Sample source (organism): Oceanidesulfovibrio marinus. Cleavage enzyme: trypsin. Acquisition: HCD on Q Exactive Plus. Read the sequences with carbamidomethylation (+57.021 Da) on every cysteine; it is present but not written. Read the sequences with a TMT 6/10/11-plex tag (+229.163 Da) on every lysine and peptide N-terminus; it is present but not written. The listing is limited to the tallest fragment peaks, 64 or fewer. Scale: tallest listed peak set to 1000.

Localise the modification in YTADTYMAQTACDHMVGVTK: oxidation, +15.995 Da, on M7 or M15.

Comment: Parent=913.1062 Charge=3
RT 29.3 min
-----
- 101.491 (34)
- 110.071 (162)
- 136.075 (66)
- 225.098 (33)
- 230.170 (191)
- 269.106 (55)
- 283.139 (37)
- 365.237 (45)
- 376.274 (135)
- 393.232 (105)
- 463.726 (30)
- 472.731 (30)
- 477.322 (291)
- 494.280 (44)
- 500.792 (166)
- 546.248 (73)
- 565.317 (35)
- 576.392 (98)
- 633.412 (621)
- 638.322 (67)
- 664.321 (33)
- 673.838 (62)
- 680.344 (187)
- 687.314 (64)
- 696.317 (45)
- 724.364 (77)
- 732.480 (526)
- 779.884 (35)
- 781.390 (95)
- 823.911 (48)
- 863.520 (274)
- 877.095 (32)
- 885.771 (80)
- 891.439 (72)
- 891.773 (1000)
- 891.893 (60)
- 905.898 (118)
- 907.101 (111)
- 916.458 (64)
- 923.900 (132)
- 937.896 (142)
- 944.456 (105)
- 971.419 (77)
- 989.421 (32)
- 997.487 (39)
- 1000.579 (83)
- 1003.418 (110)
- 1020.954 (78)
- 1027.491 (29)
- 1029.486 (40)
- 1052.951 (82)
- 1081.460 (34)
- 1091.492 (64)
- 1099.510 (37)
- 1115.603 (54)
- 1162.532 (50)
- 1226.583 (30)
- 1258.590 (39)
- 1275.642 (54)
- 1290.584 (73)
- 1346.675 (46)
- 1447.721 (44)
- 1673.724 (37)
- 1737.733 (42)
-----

There is a fit between y7^2 at 500.792, y6 at 863.520 and b14^2 at 937.896 and M7, and none between y7^2 at 500.792, y6 at 863.520 and b14^2 at 937.896 and M15. The site is M7: YTADTYM[Oxidation]AQTACDHMVGVTK.

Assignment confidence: 0.99
Peak annotations: 110.071: immonium H; 136.075: immonium Y; 230.170: cleaved tag; 269.106: internal HM; 365.237: a1; 376.274: y1; 393.232: b1; 477.322: y2; 494.280: b2; 500.792: y7^2; 565.317: b3; 576.392: y3; 633.412: y4; 638.322: y9^2; 673.838: y10^2; 680.344: b4; 724.364: y11^2; 732.480: y5; 779.884: y12-17^2; 781.390: b5; 823.911: y13^2; 863.520: y6; 891.773: parent-64^3; 907.101: parent-18^3; 916.458: a6; 937.896: b14^2; 944.456: b6; 997.487: y16-64^2; 1000.579: y7; 1003.418: b15^2; 1027.491: b7-64; 1029.486: y16^2; 1052.951: b16^2; 1081.460: b17^2; 1091.492: b7; 1115.603: y8; 1162.532: b8; 1226.583: b9-64; 1275.642: y9; 1290.584: b9; 1346.675: y10; 1447.721: y11; 1673.724: b13-64; 1737.733: b13